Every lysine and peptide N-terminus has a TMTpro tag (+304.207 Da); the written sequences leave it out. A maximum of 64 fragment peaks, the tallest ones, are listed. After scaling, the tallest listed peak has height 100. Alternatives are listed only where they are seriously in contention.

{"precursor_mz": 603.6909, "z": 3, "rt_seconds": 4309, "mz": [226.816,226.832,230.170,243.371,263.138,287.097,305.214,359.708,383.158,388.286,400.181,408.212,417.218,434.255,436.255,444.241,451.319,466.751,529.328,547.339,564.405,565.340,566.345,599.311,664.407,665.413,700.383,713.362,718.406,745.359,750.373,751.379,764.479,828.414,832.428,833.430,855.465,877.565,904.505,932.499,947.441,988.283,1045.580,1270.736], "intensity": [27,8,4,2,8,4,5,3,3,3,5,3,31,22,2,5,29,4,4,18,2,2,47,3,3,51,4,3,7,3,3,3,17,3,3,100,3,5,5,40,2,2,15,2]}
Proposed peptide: ELGNDVLVVDK
Chance of being right: 0.99
Modified residues: only the fixed ones
Calculated mass: 1808.0541 Da
Precursor mass error: -1.8 ppm
Intensity explained: 72%
Backbone bonds with an ion: 9 of 10
Organism: Bdellovibrio bacteriovorus
Observed mass: 1808.051 Da
Residues whose order the peaks leave open: G3-N4
Annotated peaks: 833.430 is b(5), 665.413 is y(3), 566.345 is y(2), 932.499 is b(6), 451.319 is y(1), 434.255 is b(1), 547.339 is b(2), 764.479 is y(4), 1045.580 is b(7), 718.406 is b(4), 904.505 is a(6), 877.565 is y(5), 400.181 is internal LGND, 305.214 is cleaved tag, 287.097 is internal GND, 529.328 is b(2)-H2O

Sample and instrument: The biological material was derived from Bdellovibrio bacteriovorus HD100. Conditions of this sample: strain: HD100 and K-12 MG1655; material: cell pellet; genotype: wild type; medium: Ca/HEPES buffer. The digestion used trypsin. These spectra were measured on Orbitrap Fusion Lumos.